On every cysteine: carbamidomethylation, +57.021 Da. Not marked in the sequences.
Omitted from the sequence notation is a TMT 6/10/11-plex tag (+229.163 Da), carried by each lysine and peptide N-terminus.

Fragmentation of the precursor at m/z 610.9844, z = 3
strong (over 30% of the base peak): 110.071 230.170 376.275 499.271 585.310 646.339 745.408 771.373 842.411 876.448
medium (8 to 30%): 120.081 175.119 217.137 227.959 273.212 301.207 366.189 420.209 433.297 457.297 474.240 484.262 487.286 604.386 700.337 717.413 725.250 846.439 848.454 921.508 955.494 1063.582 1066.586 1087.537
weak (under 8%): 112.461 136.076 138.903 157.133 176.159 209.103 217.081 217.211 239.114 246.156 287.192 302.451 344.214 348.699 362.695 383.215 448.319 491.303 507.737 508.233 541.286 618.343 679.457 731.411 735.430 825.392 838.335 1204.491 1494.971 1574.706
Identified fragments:
m/z 175.119: y1 +R
m/z 246.156: y2 +A
m/z 383.215: y3 +H
m/z 484.262: y4 +T
m/z 585.310: y5 +T
m/z 700.337: y6 +D
m/z 771.373: y7 +A
m/z 842.411: y8 +A
m/z 955.494: y9 +L
m/z 287.192: b1 +G
m/z 499.271: b3 +PD
m/z 646.339: b4 +F
m/z 745.408: b5 +V
m/z 876.448: b6 +M
m/z 366.189: y3-17
m/z 825.392: y8-17
m/z 618.343: a4
m/z 717.413: a5
m/z 848.454: a6
m/z 209.103: int(HA)
m/z 217.081: int(DT)
m/z 239.114: int(TH)
m/z 110.071: immonium H
m/z 120.081: immonium F
m/z 230.170: whole tag
ID: GPDFVMLAADTTHAR (confidence 0.99)
Elemental formula: C77[13C]4H128N21[15N]O24S | Error: +0.9 ppm | Explained intensity: 65% | Bond coverage: 13 of 14 | Protein's organism: Drosophila melanogaster

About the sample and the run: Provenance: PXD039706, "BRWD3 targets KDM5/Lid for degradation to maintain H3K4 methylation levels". Species: Drosophila melanogaster. Protein digestion was performed with trypsin. The measurements used Orbitrap Fusion as the mass spectrometer and HCD for fragmentation.